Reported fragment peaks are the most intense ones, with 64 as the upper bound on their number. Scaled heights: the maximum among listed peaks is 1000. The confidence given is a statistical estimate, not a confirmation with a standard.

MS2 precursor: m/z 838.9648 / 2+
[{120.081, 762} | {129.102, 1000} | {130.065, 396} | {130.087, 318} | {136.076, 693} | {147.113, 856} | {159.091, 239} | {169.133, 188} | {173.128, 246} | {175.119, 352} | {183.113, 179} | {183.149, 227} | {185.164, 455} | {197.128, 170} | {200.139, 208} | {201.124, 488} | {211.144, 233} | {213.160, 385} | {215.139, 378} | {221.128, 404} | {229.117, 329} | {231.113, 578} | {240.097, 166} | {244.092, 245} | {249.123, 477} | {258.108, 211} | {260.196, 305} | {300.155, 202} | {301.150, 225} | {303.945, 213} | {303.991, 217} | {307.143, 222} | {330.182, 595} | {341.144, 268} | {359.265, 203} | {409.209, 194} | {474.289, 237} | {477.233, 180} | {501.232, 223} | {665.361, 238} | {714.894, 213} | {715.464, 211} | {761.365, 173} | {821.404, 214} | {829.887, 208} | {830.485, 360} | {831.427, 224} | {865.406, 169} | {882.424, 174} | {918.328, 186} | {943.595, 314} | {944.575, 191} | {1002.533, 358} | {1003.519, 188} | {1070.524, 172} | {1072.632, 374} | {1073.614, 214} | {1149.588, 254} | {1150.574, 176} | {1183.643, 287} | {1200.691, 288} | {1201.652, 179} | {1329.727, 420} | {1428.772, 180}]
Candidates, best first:
1. FTVEQEIDLKDVLK (0.99)
Modified residues: none
Chemical formula: C76H125N17O25
Precursor mass error: +7.0 ppm
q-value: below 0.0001
From protein: Neuroserpin (SERPINI1, Q99574)
Location: 295-308
Precursor neutral mass: 1675.915 Da
Peaks accounted for:
* 120.081 = F immonium
* 129.102 = y1-H2O
* 130.087 = y1-NH3
* 147.113 = y1
* 173.128 = TV-CO internal
* 183.113 = TV-H2O internal
* 185.164 = VL-CO internal
* 201.124 = TV internal
* 213.160 = VL internal
* 221.128 = a2
* 229.117 = VE internal
* 231.113 = b2-H2O
* 240.097 = EQ-H2O internal
* 249.123 = b2
* 258.108 = EQ internal
* 260.196 = y2
* 330.182 = b3-H2O
* 359.265 = y3
* 474.289 = y4
* 477.233 = b4
* 665.361 = y11++
* 714.894 = y12++
* 715.464 = y6
* 830.485 = y7
* 943.595 = y8
* 1072.632 = y9
* 1183.643 = y10-NH3
* 1200.691 = y10
* 1329.727 = y11
* 1428.772 = y12

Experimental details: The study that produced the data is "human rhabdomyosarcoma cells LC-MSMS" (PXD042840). The sample material stems from Homo sapiens. Conditions of this sample: strain: RD cell line; EV-A71 strain H; material: cells; medium: DMEM with 2% FBS; treatment: EV-A71 infection + vehicle (PBS); dose: MOI 0.01; time: 24 h. The protease used was trypsin. Mass spectrometer Q Exactive HF, fragmentation HCD.